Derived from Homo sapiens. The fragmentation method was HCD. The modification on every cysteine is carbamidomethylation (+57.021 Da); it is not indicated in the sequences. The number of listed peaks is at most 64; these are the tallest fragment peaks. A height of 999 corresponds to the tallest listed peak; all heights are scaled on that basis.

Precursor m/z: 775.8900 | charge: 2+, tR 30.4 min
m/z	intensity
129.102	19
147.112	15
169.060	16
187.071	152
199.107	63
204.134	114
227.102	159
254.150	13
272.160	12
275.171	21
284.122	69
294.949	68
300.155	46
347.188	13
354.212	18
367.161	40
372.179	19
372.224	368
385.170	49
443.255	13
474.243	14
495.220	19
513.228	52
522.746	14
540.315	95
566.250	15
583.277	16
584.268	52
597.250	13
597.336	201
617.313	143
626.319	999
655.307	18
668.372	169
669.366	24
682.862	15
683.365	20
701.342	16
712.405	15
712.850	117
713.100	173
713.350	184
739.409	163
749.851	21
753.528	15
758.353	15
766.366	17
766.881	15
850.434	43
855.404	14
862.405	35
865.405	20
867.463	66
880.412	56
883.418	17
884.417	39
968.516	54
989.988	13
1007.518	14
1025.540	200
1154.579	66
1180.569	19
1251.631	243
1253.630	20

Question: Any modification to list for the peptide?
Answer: The answer is no.

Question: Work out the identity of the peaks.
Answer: y(14)++ (626.319), y(4) (372.224), y(14) (1251.631), y(7) (597.336), y(12) (1025.540), y(8) (668.372), y(9) (739.409), int(PE) (227.102), b(2) (187.071), y(14)-H2O++ (617.313), y(2) (204.134), y(6) (540.315), int(PEG) (284.122), y(10) (867.463), y(13) (1154.579), int(PE-CO) (199.107), y(11) (968.516), int(PEGTQA) (584.268), int(PEGTQ) (513.228), int(PEGT) (385.170), b(3) (300.155), y(10)-NH3 (850.434), y(3) (275.171), b(9)-H2O (865.405), y(15)++ isotope (683.365), y(1)-H2O (129.102), y(4)-H2O (354.212), b(9) (883.418), b(2)-H2O (169.060), b(6) (583.277), y(15)++ (682.862), parent-H2O++ (766.881), y(1) (147.112), y(12)-H2O (1007.518), a(3) (272.160)

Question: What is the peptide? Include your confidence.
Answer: EGLPEGTQAAGPAPAGK
Probability correct: 90%

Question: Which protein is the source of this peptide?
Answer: Proline and serine-rich protein 2 (PROSER2, Q86WR7), residues 121 to 137.

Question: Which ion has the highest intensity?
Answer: m/z 626.319, ion y(14)++, the last 14 residues (PEGTQAAGPAPAGK), charge 2+.